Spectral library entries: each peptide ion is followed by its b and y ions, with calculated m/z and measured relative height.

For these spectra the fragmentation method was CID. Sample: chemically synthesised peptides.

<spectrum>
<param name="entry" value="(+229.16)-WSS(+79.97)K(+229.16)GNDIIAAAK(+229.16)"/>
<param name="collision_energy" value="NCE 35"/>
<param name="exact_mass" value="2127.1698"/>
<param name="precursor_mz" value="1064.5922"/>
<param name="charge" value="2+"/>
<mass>376.276 416.250 447.313 465.795 503.282 518.350 589.387 599.805 657.318 702.471 713.860 729.956 770.402 805.921 813.455 815.555 841.439 856.971 876.958 930.582 1027.538 1044.625 1084.559 1101.646 1198.602 1313.629 1426.713 1458.904 1539.797 1610.834 1625.903 1681.871 1712.935 1752.909</mass>
<h>4399 800 1899 100 1000 2700 2700 300 100 4399 200 1300 300 200 200 9999 600 300 3701 2199 800 500 600 3701 800 3200 700 2800 1200 700 200 600 200 1500</h>
<assignment>"y(1)" "b(1)" "y(2)" "y(7)^2" "b(2)" "y(3)" "y(4)" "b(6)^2" "b(7)^2" "y(5)" "b(8)^2" "y(10)^2" "b(9)^2" "b(10)^2" "y(11)^2" "y(6)" "b(11)^2" "y(12)^2" "b(12)^2" "y(7)" "b(4)" "y(8)" "b(5)" "y(9)" "b(6)" "b(7)" "b(8)" "y(10)" "b(9)" "b(10)" "y(11)" "b(11)" "y(12)" "b(12)"</assignment>
</spectrum>

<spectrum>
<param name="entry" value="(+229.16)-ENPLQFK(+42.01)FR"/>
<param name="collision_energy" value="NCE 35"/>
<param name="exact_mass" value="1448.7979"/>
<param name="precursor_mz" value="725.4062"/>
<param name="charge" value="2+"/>
<mass>322.187 359.213 473.256 489.282 492.293 546.303 564.816 570.308 638.350 639.361 683.393 767.420 811.451 880.504 958.520 977.557 1091.600 1128.625 1275.693</mass>
<h>400 3899 5297 200 900 200 100 1100 200 2300 2400 1700 4599 800 2300 9999 5898 2300 1500</h>
<assignment>"y(2)" "b(1)" "b(2)" "y(7)^2" "y(3)" "y(8)^2" "b(7)^2" "b(3)" "b(8)^2" "y(4)" "b(4)" "y(5)" "b(5)" "y(6)" "b(6)" "y(7)" "y(8)" "b(7)" "b(8)"</assignment>
</spectrum>

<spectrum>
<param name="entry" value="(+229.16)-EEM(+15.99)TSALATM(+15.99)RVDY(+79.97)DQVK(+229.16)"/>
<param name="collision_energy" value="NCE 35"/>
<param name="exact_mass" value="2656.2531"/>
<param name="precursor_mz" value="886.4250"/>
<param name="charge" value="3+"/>
<mass>359.213 359.718 376.276 475.344 488.255 538.747 588.281 603.403 635.291 666.332 718.430 736.339 739.849 741.860 790.373 791.394 823.370 825.892 848.908 894.408 917.952 961.459 970.423 1007.492 1011.992 1027.936 1076.486 1078.529 1085.510 1091.965 1141.500 1150.031 1175.555 1179.576 1331.656</mass>
<h>900 300 3300 1000 1400 300 300 8798 400 700 1500 1600 1000 1899 2500 2199 3401 1300 6801 1000 300 6098 1500 1200 600 9999 2199 2199 1400 1200 3501 500 1200 600 200</h>
<assignment>"b(1)" "y(4)^2" "y(1)" "y(2)" "b(2)" "y(6)^2" "y(7)^2" "y(3)" "b(3)" "y(8)^2" "y(4)" "b(4)" "y(9)^2" "b(11)^2" "y(10)^2" "b(12)^2" "b(5)" "y(11)^2" "b(13)^2" "b(6)" "y(13)^2" "y(5)" "b(14)^2" "b(7)" "y(15)^2" "b(15)^2" "y(6)" "b(8)" "y(16)^2" "b(16)^2" "b(17)^2" "y(17)^2" "y(7)" "b(9)" "y(8)"</assignment>
</spectrum>

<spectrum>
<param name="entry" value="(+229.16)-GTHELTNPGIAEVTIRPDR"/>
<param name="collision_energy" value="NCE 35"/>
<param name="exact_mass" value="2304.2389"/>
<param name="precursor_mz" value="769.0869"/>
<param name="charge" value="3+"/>
<mass>272.154 287.192 327.674 328.696 379.219 384.216 387.199 388.239 428.754 434.740 491.761 493.275 525.298 528.793 540.288 543.300 568.799 585.336 613.846 625.341 654.341 656.384 660.859 662.373 719.394 725.380 757.432 774.915 825.438 826.460 856.500 868.473 881.980 890.981 959.511 960.031 982.516 985.543 1010.035 1056.580 1066.071 1079.568 1136.590 1226.685 1249.674 1320.711 1449.754</mass>
<h>200 200 800 200 300 600 900 600 1400 200 1100 200 1000 300 400 300 2700 400 200 1100 3000 300 600 2199 1100 1600 1400 100 300 1899 300 1000 200 1300 1800 1600 2300 200 500 200 9999 100 200 100 200 100 300</h>
<assignment>"y(4)^2" "b(1)" "b(4)^2" "y(5)^2" "y(6)^2" "b(5)^2" "y(3)" "b(2)" "y(7)^2" "b(6)^2" "b(7)^2" "y(8)^2" "b(3)" "y(9)^2" "b(8)^2" "y(4)" "b(9)^2" "y(10)^2" "y(11)^2" "b(10)^2" "b(4)" "y(5)" "b(11)^2" "y(12)^2" "y(13)^2" "b(12)^2" "y(6)" "b(13)^2" "b(14)^2" "y(15)^2" "y(7)" "b(6)" "b(15)^2" "y(16)^2" "y(17)^2" "b(16)^2" "b(7)" "y(8)" "y(18)^2" "y(9)" "b(18)^2" "b(8)" "b(9)" "y(11)" "b(10)" "b(11)" "b(12)"</assignment>
</spectrum>

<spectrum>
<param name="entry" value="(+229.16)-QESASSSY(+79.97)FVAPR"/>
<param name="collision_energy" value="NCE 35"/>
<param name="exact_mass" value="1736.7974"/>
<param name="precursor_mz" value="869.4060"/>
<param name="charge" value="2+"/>
<mass>272.172 343.209 358.229 416.691 442.277 460.207 487.271 503.723 547.239 574.303 589.346 626.274 645.341 690.795 732.373 832.375 906.437 919.407 1006.439 1093.471 1149.466 1164.509 1251.541 1296.535 1380.583 1395.603 1466.640 1563.693</mass>
<h>6098 2500 4399 300 1500 800 7499 700 600 3601 3000 1100 7997 400 5200 5097 1899 2600 3200 4699 900 2700 7699 2199 1899 5200 9999 2500</h>
<assignment>"y(2)" "y(3)" "b(1)" "y(6)^2" "y(4)" "y(7)^2" "b(2)" "y(8)^2" "y(9)^2" "b(3)" "y(5)" "y(11)^2" "b(4)" "y(12)^2" "b(5)" "y(6)" "b(7)" "y(7)" "y(8)" "y(9)" "b(8)" "y(10)" "y(11)" "b(9)" "y(12)" "b(10)" "b(11)" "b(12)"</assignment>
</spectrum>

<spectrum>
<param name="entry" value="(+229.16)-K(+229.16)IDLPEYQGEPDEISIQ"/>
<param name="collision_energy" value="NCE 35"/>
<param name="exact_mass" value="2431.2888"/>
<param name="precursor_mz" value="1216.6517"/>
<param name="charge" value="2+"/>
<mass>587.428 700.512 704.346 723.424 751.935 801.399 815.539 816.456 864.982 922.496 928.623 987.463 1025.676 1043.559 1087.075 1115.521 1143.617 1154.719 1278.585 1317.782 1445.840 1502.862 1504.680 1617.764 1631.905 1843.984 1973.027</mass>
<h>1200 700 300 1100 800 1600 9999 9101 400 3501 4299 8100 200 7099 3300 300 2099 2099 300 1600 2900 900 1200 1400 7499 300 300</h>
<assignment>"b(1)" "b(2)" "y(6)" "b(8)^2" "b(9)^2" "y(7)" "b(3)" "b(10)^2" "b(11)^2" "b(12)^2" "b(4)" "y(9)" "b(5)" "b(14)^2" "b(15)^2" "y(10)" "b(16)^2" "b(6)" "y(11)" "b(7)" "b(8)" "b(9)" "y(13)" "y(14)" "b(10)" "b(12)" "b(13)"</assignment>
</spectrum>